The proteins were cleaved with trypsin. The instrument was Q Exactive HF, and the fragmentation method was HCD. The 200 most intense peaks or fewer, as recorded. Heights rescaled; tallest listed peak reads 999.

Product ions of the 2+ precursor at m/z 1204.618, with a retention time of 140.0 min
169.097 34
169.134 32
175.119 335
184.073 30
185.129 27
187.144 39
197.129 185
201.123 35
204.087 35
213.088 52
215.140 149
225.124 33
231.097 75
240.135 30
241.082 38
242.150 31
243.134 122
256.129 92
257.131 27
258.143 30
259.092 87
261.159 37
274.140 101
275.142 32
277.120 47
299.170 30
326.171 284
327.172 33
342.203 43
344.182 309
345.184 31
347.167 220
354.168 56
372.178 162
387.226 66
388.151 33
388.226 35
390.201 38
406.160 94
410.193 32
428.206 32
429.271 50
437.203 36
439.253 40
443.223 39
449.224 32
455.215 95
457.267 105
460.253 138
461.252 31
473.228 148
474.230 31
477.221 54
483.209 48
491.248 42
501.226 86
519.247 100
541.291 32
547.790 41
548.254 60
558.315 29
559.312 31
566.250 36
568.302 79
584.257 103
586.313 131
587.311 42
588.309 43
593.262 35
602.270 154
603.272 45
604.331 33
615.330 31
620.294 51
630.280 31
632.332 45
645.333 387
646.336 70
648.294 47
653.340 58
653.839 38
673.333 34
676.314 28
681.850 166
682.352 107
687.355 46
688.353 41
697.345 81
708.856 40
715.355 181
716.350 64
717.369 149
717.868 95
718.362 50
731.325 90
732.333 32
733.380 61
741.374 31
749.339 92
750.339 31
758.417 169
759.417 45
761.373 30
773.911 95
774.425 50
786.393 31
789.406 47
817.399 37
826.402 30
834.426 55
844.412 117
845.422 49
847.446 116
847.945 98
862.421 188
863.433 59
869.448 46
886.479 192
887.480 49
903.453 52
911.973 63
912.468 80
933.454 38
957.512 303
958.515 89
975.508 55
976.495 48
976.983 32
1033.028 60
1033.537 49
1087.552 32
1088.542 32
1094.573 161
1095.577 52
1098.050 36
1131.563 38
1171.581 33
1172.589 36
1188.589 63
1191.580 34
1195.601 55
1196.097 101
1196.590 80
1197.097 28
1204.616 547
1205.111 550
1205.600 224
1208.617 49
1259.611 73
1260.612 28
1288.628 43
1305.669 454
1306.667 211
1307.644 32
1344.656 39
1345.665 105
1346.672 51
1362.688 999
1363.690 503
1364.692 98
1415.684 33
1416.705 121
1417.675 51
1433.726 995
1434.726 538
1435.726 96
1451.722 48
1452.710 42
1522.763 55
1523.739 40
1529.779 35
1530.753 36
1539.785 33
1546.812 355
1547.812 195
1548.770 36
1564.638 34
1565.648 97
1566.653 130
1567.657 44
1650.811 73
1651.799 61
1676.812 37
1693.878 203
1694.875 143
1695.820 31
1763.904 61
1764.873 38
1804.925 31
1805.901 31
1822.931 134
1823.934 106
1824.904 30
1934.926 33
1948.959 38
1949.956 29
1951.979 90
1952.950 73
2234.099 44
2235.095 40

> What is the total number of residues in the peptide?
Length: 22 residues.

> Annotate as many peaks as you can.
175.12 (y(1) +R) | 347.17 (y(3) +GD) | 460.25 (y(4) +I) | 588.31 (y(5) +Q) | 645.33 (y(6) +G) | 758.42 (y(7) +I) | 886.48 (y(8) +Q) | 957.51 (y(9) +A) | 1094.57 (y(10) +H) | 1208.62 (y(11) +N) | 1305.67 (y(12) +P) | 653.34 (y(12)++) | 1362.69 (y(13) +G) | 681.85 (y(13)++) | 1433.73 (y(14) +A) | 717.37 (y(14)++) | 1546.81 (y(15) +I) | 773.91 (y(15)++) | 1693.88 (y(16) +F) | 847.45 (y(16)++) | 1822.93 (y(17) +E) | 911.97 (y(17)++) | 1951.98 (y(18) +E) | 976.50 (y(18)++) | 1033.03 (y(19)++ +L) | 215.14 (b(2) +LT) | 344.18 (b(3) +E) | 457.27 (b(4) +L) | 586.31 (b(5) +E) | 715.36 (b(6) +E) | 862.42 (b(7) +F) | 975.51 (b(8) +I) | 1451.72 (b(13)) | 1522.76 (b(14) +A) | 1650.81 (b(15) +Q) | 1763.90 (b(16) +I) | 1948.96 (b(18) +GQ) | 2234.10 (b(21) +IGD) | 443.22 (y(4)-NH3) | 869.45 (y(8)-NH3) | 1191.58 (y(11)-NH3) | 1288.63 (y(12)-NH3) | 1345.67 (y(13)-NH3) | 673.33 (y(13)-NH3++) | 1416.71 (y(14)-NH3) | 708.86 (y(14)-NH3++) | 1529.78 (y(15)-NH3) | 1804.93 (y(17)-H2O) | 1805.90 (y(17)-NH3) | 903.45 (y(17)-NH3++) | 1934.93 (y(18)-NH3) | 1088.54 (y(20)-H2O++) | 197.13 (b(2)-H2O) | 326.17 (b(3)-H2O) | 439.25 (b(4)-H2O) | 568.30 (b(5)-H2O) | 697.35 (b(6)-H2O) | 844.41 (b(7)-H2O) | 817.40 (b(15)-NH3++) | 187.14 (a(2)) | 429.27 (a(4)) | 558.32 (a(5)) | 687.36 (a(6)) | 834.43 (a(7)) | 1195.60 (precursor-H2O++) | 1196.10 (precursor-NH3++) | 1204.62 (precursor++) | 185.13 (IA internal) | 213.09 (TE-H2O internal) | 225.12 (EL-H2O internal) | 231.10 (TE internal) | 241.08 (EE-H2O internal) | 242.15 (QI internal) | 243.13 (EL internal) | 259.09 (EE internal) | 261.16 (FI internal) | 277.12 (EF internal) | 299.17 (QIG internal) | 354.17 (ELE-H2O internal) | 372.18 (ELE internal) | 388.15 (EEF-H2O internal) | 390.20 (EFI internal) | 406.16 (EEF internal) | 473.23 (TELE internal) | 519.25 (LEEF internal) | 327.17 (b(3)-H2O 13C) | 345.18 (b(3) 13C) | 474.23 (TELE internal 13C) | 587.31 (b(5) 13C) | 646.34 (y(6) 13C) | 653.84 (y(12)++ 13C) | 682.35 (y(13)++ 13C) | 688.35 (a(6) 13C) | 717.87 (y(14)++ 13C) | 759.42 (y(7) 13C) | 845.42 (b(7)-H2O 13C) | 847.95 (y(16)++ 13C) | 887.48 (y(8) 13C) | 912.47 (y(17)++ 13C) | 958.52 (y(9) 13C) | 1033.54 (y(19)++ 13C) | 1095.58 (y(10) 13C) | 1196.59 (precursor-NH3++ 13C) | 1197.10 (precursor-NH3++ 13C2) | 1205.11 (precursor++ 13C) | 1306.67 (y(12) 13C) | 1346.67 (y(13)-NH3 13C) | 1363.69 (y(13) 13C) | 1364.69 (y(13) 13C2) | 1434.73 (y(14) 13C) | 1435.73 (y(14) 13C2) | 1547.81 (y(15) 13C) | 1694.88 (y(16) 13C) | 1823.93 (y(17) 13C) | 1949.96 (b(18) 13C) | 2235.10 (b(21) 13C)

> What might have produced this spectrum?
LTELEEFIAGPNHAQIGQIGDR
Reliability: 99%

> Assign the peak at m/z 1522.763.
m/z 1522.763 is b(14): the first 14 residues (LTELEEFIAGPNHA), charge 1+.

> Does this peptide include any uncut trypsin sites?
None were missed.

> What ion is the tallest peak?
At m/z 1362.688 the ion is y(13), which denotes the last 13 residues (GPNHAQIGQIGDR), charge 1+.

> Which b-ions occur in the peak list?
b2, b3, b4, b5, b6, b7, b8, b13, b14, b15, b16, b18 and b21.